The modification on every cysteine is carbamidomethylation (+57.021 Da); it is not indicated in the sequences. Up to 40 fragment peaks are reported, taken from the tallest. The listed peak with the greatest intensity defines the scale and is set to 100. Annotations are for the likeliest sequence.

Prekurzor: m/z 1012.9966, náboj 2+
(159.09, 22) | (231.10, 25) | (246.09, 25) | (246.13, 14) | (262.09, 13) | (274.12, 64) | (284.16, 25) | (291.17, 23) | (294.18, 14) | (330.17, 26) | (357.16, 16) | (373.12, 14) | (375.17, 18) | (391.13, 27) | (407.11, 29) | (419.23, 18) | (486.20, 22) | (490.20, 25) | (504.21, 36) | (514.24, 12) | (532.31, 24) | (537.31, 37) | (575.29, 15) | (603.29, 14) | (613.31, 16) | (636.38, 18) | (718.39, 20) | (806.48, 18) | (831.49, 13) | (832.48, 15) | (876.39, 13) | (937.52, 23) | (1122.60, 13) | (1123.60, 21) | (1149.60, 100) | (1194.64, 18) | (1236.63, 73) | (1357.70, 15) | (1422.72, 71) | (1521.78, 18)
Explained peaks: 159.09 (immonium W) | 231.10 (int TE) | 246.13 (a2) | 262.09 (int CT) | 274.12 (b2) | 294.18 (y2) | 330.17 (int TEV) | 357.16 (b3-H2O) | 373.12 (int CTE-H2O) | 375.17 (b3) | 391.13 (int CTE) | 419.23 (y4-NH3) | 486.20 (b4-H2O) | 490.20 (int CTEV) | 504.21 (b4) | 514.24 (int PDMGL) | 537.31 (y5) | 575.29 (a5) | 603.29 (b5) | 613.31 (int PDMGLV) | 636.38 (y6) | 806.48 (y8) | 876.39 (b7) | 937.52 (y9) | 1149.60 (y11) | 1236.63 (y12) | 1422.72 (y13) | 1521.78 (y14)
Putative peptide: LCTEVWSPDMGLVTAAFK, secure
Mods: only the fixed ones | Formula: C91H141N21O27S2 | Calculated monoisotopic mass: 2023.9747 Da | Explained intensity: 76% | Bond coverage: 11 of 17 | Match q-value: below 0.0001 | Observed mass: 2023.979 Da

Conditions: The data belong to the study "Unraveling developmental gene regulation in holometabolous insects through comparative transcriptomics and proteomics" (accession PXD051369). The material is from Bombyx mori. Sample conditions: material: whole animal; time: pupa, day 3 post-pupation; stage: pupa. Digestion protease: trypsin. Instrument = Orbitrap Exploris 480; fragmentation = HCD.